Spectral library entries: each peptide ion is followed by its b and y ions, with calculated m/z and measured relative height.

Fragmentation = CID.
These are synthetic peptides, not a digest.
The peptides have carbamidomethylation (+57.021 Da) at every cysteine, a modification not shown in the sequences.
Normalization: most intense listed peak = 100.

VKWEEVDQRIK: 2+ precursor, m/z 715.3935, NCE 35
228.171	3	b2
260.197	9	y2
379.730	1	y6(2+)
414.250	12	b3
416.298	17	y3
444.251	4	y7(2+)
507.748	2	b8(2+)
508.772	2	y8(2+)
543.293	9	b4
544.357	100	y4
585.799	39	b9(2+)
601.812	83	y9(2+)
642.341	27	b10(2+)
659.383	27	y5
665.859	22	y10(2+)
672.335	26	b5
758.452	21	y6
771.404	10	b6
886.430	70	b7
887.495	49	y7
1014.489	4	b8
1016.537	22	y8
1170.590	8	b9
1202.616	42	y9
1283.674	7	b10

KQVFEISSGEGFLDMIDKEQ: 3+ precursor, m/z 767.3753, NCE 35
404.214	3	y3
496.242	1	y8(2+)
519.241	10	y4
553.280	1	b10(2+)
598.287	2	y10(2+)
632.340	9	b5
655.325	6	b12(2+)
711.867	10	b13(2+)
734.835	2	y13(2+)
745.424	6	b6
778.351	2	y14(2+)
832.456	2	b7
834.893	12	y15(2+)
878.392	11	y7
891.443	15	b16(2+)
919.488	1	b8
948.956	16	b17(2+)
991.477	3	y8
1013.004	21	b18(2+)
1077.525	100	b19(2+)
1105.552	2	b10
1309.642	1	b12

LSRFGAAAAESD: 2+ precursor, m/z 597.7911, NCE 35
201.123	4	b2
221.077	33	y2
316.679	1	b6(2+)
350.119	11	y3
352.198	1	b7(2+)
357.224	11	b3
387.716	4	b8(2+)
421.157	18	y4
423.235	14	b9(2+)
487.756	52	b10(2+)
492.194	28	y5
497.733	9	y10(2+)
504.293	9	b4
531.272	100	b11(2+)
541.249	6	y11(2+)
561.314	13	b5
563.231	15	y6
632.352	22	b6
634.268	4	y7
691.289	5	y8
703.389	38	b7
774.426	85	b8
838.358	9	y9
845.463	73	b9
974.505	84	b10
994.459	5	y10
1081.491	3	y11

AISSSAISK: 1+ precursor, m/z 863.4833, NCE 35
272.160	7	b3
347.229	28	y3
359.193	9	b4
418.266	26	y4
446.225	23	b5
505.298	19	y5
517.262	100	b6
592.330	29	y6
630.346	49	b7
679.362	74	y7
717.378	22	b8
792.446	3	y8

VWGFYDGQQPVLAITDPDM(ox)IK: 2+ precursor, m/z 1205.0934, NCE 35
407.232	2	y3
490.245	2	b4
522.259	2	y4
619.312	55	y5
653.308	3	b5
734.339	13	y6
768.335	8	b6
821.429	2	y15(2+)
825.357	3	b7
835.387	33	y7
948.471	43	y8
953.415	11	b8
960.475	8	y17(2+)
1019.508	42	y9
1034.009	3	y18(2+)
1062.520	6	y19(2+)
1081.474	44	b9
1132.592	29	y10
1155.559	7	y20(2+)
1178.526	8	b10
1231.660	3	y11
1277.595	13	b11
1328.713	100	y12
1390.679	18	b12
1456.772	16	y13
1461.716	18	b13
1574.800	19	b14
1584.830	3	y14
1641.852	14	y15
1675.848	7	b15
1756.879	9	y16
1790.875	21	b16
1919.942	3	y17

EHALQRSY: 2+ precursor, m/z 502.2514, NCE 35
267.109	33	b2
269.113	8	y2
338.146	25	b3
411.714	33	b7(2+)
425.214	50	y3
437.730	25	y7(2+)
451.230	17	b4
553.273	67	y4
666.357	58	y5
737.394	100	y6